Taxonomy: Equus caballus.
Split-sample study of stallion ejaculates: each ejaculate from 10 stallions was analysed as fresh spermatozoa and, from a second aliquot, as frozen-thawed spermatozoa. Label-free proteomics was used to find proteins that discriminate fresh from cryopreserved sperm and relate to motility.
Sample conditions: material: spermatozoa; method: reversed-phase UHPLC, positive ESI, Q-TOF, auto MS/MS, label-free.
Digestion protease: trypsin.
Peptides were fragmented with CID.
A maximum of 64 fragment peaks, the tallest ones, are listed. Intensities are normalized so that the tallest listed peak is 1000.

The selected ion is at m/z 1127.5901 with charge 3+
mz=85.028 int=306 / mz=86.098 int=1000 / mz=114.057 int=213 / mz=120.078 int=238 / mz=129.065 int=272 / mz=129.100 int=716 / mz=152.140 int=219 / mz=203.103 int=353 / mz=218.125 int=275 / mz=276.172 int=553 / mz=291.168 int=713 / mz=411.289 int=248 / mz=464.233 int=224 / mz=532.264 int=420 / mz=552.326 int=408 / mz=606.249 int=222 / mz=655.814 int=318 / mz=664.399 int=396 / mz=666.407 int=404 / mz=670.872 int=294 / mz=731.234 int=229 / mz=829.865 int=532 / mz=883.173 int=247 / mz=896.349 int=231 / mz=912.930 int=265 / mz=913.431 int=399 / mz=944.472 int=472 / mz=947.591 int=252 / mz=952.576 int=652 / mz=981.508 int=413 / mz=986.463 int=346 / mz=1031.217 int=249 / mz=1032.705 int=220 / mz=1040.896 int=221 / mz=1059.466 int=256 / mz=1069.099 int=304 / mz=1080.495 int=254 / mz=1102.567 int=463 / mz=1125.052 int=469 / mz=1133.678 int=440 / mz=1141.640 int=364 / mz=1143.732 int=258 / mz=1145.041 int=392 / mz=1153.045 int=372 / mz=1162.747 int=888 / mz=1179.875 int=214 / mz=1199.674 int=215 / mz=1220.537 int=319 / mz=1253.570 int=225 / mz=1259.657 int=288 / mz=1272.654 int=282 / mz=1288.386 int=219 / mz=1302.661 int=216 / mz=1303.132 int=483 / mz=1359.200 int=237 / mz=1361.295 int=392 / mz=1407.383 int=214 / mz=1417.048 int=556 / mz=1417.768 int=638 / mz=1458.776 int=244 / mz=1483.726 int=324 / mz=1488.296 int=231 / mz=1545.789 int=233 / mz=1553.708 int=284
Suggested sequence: NFGSYVTHETKHFIYFYLGQVAILLFKSG with an M+1 precursor 0.25
Precursor neutral mass: 3379.748 Da (M+1 peak)
Ions assigned: 86.098 (immonium L/I), 120.078 (immonium F), 291.168 (y3), 664.399 (y6), 912.930 (b15++), 913.431 (b15++ iso1), 947.591 (y9), 986.463 (b16++), 1059.466 (b17-NH3++), 1153.045 (b19++)